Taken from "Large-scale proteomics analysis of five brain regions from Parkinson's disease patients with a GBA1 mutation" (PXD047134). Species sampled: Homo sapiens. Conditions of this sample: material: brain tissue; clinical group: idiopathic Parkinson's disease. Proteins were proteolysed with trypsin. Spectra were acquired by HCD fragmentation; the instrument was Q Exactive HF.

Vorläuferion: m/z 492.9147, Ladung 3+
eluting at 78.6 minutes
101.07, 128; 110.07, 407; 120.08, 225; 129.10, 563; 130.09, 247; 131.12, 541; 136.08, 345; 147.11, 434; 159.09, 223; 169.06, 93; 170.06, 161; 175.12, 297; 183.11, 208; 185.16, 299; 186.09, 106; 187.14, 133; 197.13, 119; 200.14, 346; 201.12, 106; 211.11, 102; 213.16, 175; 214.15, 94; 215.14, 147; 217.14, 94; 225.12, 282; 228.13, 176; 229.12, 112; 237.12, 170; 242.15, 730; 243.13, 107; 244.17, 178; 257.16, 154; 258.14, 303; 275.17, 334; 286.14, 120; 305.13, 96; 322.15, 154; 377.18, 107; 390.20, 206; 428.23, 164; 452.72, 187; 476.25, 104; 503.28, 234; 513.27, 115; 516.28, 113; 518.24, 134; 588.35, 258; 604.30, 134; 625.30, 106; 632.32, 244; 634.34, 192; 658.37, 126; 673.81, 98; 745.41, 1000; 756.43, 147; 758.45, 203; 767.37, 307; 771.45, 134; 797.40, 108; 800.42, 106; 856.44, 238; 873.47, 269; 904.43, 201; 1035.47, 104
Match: LNTLMHYQVSDR
Reliability: confident
Other possibilities: none found
Intensity explained: 24% | Bond coverage: 8 of 11 | Source protein: Plexin-A2 (PLXNA2, O75051) | Residues: 1581-1592 | Order not shown by the fragments: L1-N2, T3-L4, S10-D11
Fragment matches: 175.12 (y1), 377.18 (y3), 476.25 (y4), 604.30 (y5), 767.37 (y6), 904.43 (y7), 452.72 (y7^2), 1035.47 (y8), 518.24 (y8^2), 625.30 (y10^2), 228.13 (b2), 673.81 (y11-17^2), 211.11 (b2-17), 200.14 (a2), 101.07 (immonium Q), 110.07 (immonium H), 136.08 (immonium Y)
Likely interfering peptide: IDGITIQAR [z=2] - 229.12 (b2), 286.14 (b3), 588.35 (y5), 758.45 (y7), 873.47 (y8)